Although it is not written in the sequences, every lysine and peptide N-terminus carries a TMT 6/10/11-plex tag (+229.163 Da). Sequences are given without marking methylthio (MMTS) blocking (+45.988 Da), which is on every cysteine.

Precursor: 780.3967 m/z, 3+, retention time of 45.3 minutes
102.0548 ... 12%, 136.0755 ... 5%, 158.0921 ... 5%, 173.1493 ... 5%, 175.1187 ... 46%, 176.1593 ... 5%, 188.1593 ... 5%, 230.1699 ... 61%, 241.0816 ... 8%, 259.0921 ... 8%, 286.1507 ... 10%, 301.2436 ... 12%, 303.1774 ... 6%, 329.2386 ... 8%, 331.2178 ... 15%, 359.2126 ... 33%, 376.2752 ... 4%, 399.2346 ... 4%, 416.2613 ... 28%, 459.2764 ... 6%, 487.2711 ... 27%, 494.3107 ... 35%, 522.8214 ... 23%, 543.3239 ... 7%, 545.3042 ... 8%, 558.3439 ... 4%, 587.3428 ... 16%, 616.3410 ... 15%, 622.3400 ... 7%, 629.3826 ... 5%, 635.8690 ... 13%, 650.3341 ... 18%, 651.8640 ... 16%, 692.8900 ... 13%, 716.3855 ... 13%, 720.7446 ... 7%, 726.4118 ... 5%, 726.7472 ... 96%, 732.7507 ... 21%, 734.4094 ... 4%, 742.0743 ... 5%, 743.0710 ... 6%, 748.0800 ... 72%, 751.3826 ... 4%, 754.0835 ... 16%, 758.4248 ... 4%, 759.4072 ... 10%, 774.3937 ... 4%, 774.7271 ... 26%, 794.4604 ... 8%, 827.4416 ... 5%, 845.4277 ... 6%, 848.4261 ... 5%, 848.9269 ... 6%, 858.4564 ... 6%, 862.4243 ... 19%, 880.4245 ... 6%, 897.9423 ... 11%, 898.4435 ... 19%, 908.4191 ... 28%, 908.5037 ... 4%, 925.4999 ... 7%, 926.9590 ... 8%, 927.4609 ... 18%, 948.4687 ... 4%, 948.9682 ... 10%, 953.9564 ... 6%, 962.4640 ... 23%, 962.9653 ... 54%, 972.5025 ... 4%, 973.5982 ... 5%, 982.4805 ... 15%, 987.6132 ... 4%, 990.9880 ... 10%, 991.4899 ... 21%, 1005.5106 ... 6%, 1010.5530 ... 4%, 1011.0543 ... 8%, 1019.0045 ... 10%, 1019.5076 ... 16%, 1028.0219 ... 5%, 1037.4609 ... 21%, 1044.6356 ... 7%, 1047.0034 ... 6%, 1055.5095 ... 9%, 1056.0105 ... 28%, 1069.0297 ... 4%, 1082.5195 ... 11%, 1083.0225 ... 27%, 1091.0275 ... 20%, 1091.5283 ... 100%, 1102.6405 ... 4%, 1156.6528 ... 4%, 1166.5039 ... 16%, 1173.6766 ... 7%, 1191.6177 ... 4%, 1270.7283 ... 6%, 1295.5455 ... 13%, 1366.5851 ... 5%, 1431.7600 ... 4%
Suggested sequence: EQYEEET(fo)EAKAELQR
Confidence: very likely
Modifications: formylation on T7 | Molecular formula: C94[13C]8H161N23[15N]2O37 | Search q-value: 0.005 | Protein's organism: Mus musculus | Observed mass: 2338.168 Da
Peak labels: 175.1187 y1, 303.1774 y2, 416.2613 y3, 545.3042 y4, 616.3410 y5, 973.5982 y6, 1044.6356 y7, 522.8214 y7(2+), 1173.6766 y8, 587.3428 y8(2+), 651.8640 y9(2+), 1431.7600 y10, 716.3855 y10(2+), 845.4277 y12(2+), 926.9590 y13(2+), 990.9880 y14(2+), 359.2126 b1, 487.2711 b2, 650.3341 b3, 908.4191 b5, 1037.4609 b6, 1166.5039 b7, 1295.5455 b8, 1366.5851 b9, 862.4243 b10(2+), 897.9423 b11(2+), 962.4640 b12(2+), 1019.0045 b13(2+), 158.0921 y1-NH3, 286.1507 y2-NH3, 399.2346 y3-NH3, 1156.6528 y8-NH3, 982.4805 y14-NH3(2+), 953.9564 b12-NH3(2+), 331.2178 a1, 459.2764 a2, 622.3400 a3, 880.4245 a5, 774.3937 precursor-H2O(3+), 774.7271 precursor-NH3(3+), 558.3439 internal EAK, 629.3826 internal EAKA, 102.0548 immonium E, 136.0755 immonium Y, 230.1699 cleaved tag, 898.4435 b11(2+) iso1, 991.4899 y14(2+) iso1, 1019.5076 b13(2+) iso1

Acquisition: Sample origin: Mus musculus. Digestion was done with trypsin. Tandem mass spectra were obtained on Orbitrap Fusion Lumos.